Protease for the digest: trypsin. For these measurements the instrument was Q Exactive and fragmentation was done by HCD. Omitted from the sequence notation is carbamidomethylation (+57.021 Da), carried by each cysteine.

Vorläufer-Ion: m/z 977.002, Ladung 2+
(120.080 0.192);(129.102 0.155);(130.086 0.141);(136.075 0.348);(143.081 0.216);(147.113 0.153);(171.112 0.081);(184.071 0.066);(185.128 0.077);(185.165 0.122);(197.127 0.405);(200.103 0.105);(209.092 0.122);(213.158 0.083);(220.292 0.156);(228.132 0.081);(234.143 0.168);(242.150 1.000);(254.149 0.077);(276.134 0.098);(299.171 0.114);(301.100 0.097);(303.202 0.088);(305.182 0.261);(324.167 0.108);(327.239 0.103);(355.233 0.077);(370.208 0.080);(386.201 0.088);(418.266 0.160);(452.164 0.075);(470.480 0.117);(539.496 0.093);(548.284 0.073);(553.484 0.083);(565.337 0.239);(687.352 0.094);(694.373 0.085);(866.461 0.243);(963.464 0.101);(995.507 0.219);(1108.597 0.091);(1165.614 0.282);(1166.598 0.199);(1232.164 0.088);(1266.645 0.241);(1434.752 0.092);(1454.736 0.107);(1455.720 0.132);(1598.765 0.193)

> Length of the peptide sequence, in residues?
Length: 20 residues.

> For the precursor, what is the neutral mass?
1951.989 Da, calculated as (m/z − 1.00728) × 2.

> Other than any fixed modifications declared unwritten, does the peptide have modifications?
No modifications to list.

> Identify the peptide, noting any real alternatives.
{"AAVIGSGMTGLETAEFLASK": 0.99}

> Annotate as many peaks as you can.
y1 = 147.113 | y2 = 234.143 | y3 = 305.182 | y4 = 418.266 | y5 = 565.337 | y6 = 694.373 | y8 = 866.461 | y9 = 995.507 | y10 = 1108.597 | y11 = 1165.614 | y12 = 1266.645 | y14 = 1454.736 | y16 = 1598.765 | b2 = 143.081 | b3 = 242.150 | b4 = 355.233 | b8 = 687.352 | y1-H2O = 129.102 | y1-NH3 = 130.086 | a4 = 327.239 | internal AV = 171.112 | internal LA = 185.128 | internal VI-CO = 185.165 | internal VI = 213.158 | imm F = 120.080

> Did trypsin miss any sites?
Count: 0.

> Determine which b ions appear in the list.
b2, b3, b4 and b8.